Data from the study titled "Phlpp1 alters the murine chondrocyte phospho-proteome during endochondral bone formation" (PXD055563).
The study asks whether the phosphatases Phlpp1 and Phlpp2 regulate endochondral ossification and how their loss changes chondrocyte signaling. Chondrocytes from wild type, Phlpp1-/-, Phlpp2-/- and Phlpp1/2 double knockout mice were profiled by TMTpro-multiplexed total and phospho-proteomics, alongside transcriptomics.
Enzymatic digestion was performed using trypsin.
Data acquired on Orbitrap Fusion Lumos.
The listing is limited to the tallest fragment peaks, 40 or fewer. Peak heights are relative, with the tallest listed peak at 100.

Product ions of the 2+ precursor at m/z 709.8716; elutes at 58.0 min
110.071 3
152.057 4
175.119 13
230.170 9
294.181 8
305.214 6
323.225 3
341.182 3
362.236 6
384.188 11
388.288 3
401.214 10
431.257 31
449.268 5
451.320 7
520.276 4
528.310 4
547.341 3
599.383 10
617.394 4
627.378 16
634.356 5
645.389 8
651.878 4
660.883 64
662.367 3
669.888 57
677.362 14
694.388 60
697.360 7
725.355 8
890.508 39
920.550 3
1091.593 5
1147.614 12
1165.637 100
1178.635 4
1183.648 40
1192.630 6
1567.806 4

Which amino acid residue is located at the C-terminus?
Arginine [R].

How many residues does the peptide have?
Its length is 10 residues.

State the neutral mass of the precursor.
1417.729 Da; that is (m/z − 1.00728) times 2.

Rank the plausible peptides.
- [TMTpro]-GS[Phospho]PVPPVPER (confident, 99%)

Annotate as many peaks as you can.
175.119 (y1), 294.181 (PVP internal), 305.214 (intact tag), 362.236 (b1), 384.188 (y3-NH3), 401.214 (y3), 431.257 (b2-H3PO4), 520.276 (PPVPE internal), 528.310 (b3-H3PO4), 627.378 (b4-H3PO4), 660.883 (precursor-H3PO4^2), 677.362 (y6-NH3), 694.388 (y6), 697.360 (a4), 725.355 (b4), 890.508 (y8), 920.550 (b7-H3PO4)

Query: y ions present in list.
y1, y3, y6 and y8.

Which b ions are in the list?
b1 and b4.